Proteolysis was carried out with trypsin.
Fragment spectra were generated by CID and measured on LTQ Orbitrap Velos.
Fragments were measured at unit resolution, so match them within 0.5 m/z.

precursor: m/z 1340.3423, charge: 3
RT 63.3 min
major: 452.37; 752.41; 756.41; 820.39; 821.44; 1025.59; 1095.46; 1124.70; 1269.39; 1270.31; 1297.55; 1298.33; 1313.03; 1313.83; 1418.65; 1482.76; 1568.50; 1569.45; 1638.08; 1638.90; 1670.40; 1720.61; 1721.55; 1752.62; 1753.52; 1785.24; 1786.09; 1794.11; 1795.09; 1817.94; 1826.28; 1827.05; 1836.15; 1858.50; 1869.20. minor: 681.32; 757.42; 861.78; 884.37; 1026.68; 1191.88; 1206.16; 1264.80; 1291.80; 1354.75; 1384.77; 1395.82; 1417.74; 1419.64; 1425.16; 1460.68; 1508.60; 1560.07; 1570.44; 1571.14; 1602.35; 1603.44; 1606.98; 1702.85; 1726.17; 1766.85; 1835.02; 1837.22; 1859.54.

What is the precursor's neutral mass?
The calculation (m/z − 1.00728) × 3 returns 4018.005 Da.

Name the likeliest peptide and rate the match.
(itraq8)-FTQAGSEVSALLGRIPSAVGYQPTLATDM(ox)GTM(ox)QER
Conf.: near certain

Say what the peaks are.
y7 at 884.37 | y13 at 1482.76 | y24^2 at 1313.03 | b1 at 452.37 | b3 at 681.32 | b4 at 752.41 | b7 at 1025.59 | b8 at 1124.70 | b11 at 1395.82 | b14^2 at 861.78 | b15 at 1835.02 | b19^2 at 1095.46 | b22^2 at 1269.39 | b25^2 at 1425.16 | b26^2 at 1460.68 | b28^2 at 1568.50 | b33^2 at 1858.50 | b10-H2O at 1264.80 | b7 M+1 at 1026.68

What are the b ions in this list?
b1, b3, b4, b7, b8, b11, b14, b15, b19, b22, b25, b26, b28 and b33.

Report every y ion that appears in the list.
y7, y13 and y24.